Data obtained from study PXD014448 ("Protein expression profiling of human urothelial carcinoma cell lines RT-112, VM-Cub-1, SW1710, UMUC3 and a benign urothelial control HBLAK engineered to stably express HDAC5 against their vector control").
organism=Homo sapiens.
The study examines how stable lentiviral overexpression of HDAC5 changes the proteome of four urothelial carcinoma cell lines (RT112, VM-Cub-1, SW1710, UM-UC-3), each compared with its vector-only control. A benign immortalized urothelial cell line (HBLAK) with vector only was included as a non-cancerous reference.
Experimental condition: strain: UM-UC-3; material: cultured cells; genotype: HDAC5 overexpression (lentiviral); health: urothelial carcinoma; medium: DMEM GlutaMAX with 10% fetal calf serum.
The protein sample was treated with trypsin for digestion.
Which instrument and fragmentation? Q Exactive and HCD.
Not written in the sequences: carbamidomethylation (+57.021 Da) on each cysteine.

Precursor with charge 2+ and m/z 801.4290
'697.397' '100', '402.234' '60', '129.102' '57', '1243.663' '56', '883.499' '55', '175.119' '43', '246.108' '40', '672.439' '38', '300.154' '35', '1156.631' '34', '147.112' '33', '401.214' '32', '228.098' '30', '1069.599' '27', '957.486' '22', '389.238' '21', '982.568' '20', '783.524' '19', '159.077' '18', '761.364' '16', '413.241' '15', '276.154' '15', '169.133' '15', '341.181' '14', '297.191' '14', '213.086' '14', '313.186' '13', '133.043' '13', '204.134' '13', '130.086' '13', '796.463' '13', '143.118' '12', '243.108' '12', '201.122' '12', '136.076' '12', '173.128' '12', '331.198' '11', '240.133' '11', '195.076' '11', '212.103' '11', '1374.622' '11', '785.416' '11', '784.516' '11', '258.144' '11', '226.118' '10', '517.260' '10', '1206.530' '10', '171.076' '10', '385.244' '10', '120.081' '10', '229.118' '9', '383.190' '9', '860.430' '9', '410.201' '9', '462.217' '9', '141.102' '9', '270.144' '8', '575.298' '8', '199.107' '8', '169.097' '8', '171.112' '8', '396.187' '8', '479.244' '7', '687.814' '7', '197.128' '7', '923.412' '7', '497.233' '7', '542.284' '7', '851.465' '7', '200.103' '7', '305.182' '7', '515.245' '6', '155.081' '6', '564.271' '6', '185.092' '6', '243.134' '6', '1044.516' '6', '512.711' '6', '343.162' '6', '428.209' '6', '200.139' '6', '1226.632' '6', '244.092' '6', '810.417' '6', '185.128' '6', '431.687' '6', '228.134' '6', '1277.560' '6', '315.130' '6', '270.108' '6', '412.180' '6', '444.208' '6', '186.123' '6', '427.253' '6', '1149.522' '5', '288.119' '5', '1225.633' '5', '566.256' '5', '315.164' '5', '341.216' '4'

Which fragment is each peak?
175.119 (y1); 401.214 (y3); 697.397 (y6); 796.463 (y7); 883.499 (y8); 982.568 (y9); 1069.599 (y10); 1156.631 (y11); 1243.663 (y12); 159.077 (b2); 246.108 (b3); 1226.632 (y12-NH3); 228.098 (b3-H2O); 341.181 (b4-H2O); 428.209 (b5-H2O); 515.245 (b6-H2O); 240.133 (int GSI-H2O); 258.144 (int GSI); 297.191 (int PAK)

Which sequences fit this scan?
TGSISSSVSVPAKPER (confidence 0.99)